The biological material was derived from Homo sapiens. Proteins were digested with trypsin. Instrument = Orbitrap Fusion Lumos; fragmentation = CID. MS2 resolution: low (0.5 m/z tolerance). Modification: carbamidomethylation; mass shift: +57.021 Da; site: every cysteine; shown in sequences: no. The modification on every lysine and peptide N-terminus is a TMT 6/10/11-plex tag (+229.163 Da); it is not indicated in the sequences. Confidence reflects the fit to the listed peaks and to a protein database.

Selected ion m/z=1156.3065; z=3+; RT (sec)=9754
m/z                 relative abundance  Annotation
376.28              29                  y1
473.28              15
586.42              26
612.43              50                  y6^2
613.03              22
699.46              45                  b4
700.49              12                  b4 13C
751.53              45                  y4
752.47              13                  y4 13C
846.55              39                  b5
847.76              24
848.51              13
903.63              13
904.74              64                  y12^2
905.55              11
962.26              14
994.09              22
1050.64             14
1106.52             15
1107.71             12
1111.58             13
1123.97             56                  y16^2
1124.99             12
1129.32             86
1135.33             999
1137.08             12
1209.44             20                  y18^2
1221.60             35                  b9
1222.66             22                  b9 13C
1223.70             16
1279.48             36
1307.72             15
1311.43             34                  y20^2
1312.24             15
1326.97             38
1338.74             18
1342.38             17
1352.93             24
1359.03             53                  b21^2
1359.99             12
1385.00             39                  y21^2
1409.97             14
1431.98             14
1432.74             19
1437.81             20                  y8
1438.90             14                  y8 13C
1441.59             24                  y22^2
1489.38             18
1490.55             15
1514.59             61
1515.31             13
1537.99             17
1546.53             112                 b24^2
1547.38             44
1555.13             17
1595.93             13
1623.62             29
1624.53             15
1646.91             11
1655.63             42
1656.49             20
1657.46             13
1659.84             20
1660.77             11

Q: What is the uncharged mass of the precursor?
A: Subtract 1.00728 from the m/z and multiply the result by 3: 3465.898 Da.

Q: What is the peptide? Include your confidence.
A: ENILFGM[Oxidation]GNPLLDISAVVDKDFLDK
Posterior probability: 99%

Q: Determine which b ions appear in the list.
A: b4, b5, b9, b21 and b24.

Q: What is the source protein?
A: Adenosine kinase (ADK, P55263), residues 23 to 47.